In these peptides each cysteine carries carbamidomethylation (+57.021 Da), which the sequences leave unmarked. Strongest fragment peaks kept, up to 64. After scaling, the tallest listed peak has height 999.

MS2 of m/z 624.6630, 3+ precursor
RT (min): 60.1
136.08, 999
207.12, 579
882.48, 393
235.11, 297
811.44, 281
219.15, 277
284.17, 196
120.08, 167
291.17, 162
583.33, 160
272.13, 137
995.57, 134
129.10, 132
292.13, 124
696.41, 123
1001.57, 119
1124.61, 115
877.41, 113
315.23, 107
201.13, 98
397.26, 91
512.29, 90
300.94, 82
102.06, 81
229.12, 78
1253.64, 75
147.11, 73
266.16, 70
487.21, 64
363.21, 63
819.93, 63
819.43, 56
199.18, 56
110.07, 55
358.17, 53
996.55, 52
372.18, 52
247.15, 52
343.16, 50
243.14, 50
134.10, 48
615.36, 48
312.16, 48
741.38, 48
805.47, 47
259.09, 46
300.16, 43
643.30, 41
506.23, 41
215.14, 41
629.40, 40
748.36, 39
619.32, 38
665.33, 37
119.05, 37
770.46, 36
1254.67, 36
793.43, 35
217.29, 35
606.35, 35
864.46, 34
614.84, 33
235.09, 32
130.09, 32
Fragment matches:
  147.11 y1 +K
  284.17 y2 +H
  397.26 y3 +I
  512.29 y4 +D
  583.33 y5 +A
  696.41 y6 +L
  811.44 y7 +D
  882.48 y8 +A
  995.57 y9 +L
  1124.61 y10 +E
  1253.64 y11 +E
  741.38 y13++ +DL
  819.43 y15++ +GV
  235.11 b2 +YA
  292.13 b3 +G
  506.23 b5 +VD
  619.32 b6 +L
  748.36 b7 +E
  877.41 b8 +E
  129.10 y1-H2O
  130.09 y1-NH3
  266.16 y2-H2O
  793.43 y7-H2O
  864.46 y8-H2O
  207.12 a2
  201.13 internal DL-CO
  215.14 internal LE-CO
  229.12 internal DL
  243.14 internal LE
  259.09 internal EE
  272.13 internal GVD
  300.16 internal LAD
  343.16 internal AGVD
  358.17 internal DLE
  372.18 internal LEE
  487.21 internal DLEE
  102.06 immonium E
  110.07 immonium H
  136.08 immonium Y
  819.93 y15++ M+1
Suggested sequence: YAGVDLEELADLADIHK
ID confidence: 99%
PTMs: none; Calculated monoisotopic mass: 1870.9313 Da; Matched intensity: 76%; Cleavages seen: 15 of 16; Source protein: ABC transporter ATP-binding protein (RAK27_03775, A0AAW9K027); Position in protein: 256-272; Species: Carnobacterium maltaromaticum; Precursor neutral mass: 1870.967 Da; Order taken from the database: Y1-A2

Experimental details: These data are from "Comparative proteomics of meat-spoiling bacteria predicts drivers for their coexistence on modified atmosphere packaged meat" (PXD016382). Conditions of this sample: material: bacterial cells; medium: meat simulation medium; time: exponential growth phase. Digested with trypsin. Fragmentation was carried out by HCD, with Q Exactive HF-X as the instrument.